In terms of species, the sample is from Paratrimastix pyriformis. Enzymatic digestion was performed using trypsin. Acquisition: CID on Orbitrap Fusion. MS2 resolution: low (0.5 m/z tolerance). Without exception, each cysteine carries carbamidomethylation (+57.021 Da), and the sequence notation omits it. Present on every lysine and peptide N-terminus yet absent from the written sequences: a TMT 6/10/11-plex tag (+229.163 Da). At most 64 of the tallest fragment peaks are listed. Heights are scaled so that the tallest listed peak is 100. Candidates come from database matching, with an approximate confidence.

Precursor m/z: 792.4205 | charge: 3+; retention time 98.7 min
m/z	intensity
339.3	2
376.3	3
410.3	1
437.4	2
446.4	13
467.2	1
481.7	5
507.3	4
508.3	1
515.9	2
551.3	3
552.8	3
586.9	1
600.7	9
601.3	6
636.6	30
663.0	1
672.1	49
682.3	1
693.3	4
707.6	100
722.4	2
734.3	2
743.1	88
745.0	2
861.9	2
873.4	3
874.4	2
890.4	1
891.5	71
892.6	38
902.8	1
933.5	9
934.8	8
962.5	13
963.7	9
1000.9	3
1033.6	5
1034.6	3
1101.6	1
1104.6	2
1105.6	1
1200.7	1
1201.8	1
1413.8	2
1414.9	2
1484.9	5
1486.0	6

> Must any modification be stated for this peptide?
None.

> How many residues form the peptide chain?
22 amino acid residues.

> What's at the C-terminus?
K, lysine.

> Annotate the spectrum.
376.3 y1 +K; 507.3 y2 +M; 693.3 y4 +GE; 891.5 y6 +PT; 446.4 y6^2; 962.5 y7 +A; 481.7 y7^2; 1033.6 y8 +A; 1104.6 y9 +A; 552.8 y9^2; 734.3 b6; 933.5 b9 +AGA; 1101.6 b11 +PA; 551.3 b11^2; 1200.7 b12 +V; 600.7 b12^2; 636.6 b13^2 +A; 672.1 b14^2 +A; 1413.8 b15 +A; 707.6 b15^2; 1484.9 b16 +A; 743.1 b16^2; 873.4 y6-18; 508.3 y2 isotope; 874.4 y6-18 isotope; 892.6 y6 isotope; 963.7 y7 isotope; 1034.6 y8 isotope; 1105.6 y9 isotope; 1201.8 b12 isotope; 1414.9 b15 isotope

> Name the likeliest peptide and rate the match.
#1 GGFGEGAGAPAVAAAAPTGEMK (confidence 99%)

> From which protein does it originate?
NAD(P) transhydrogenase, mitochondrial (PAPYR_8461, B0F474), residues 306 to 327.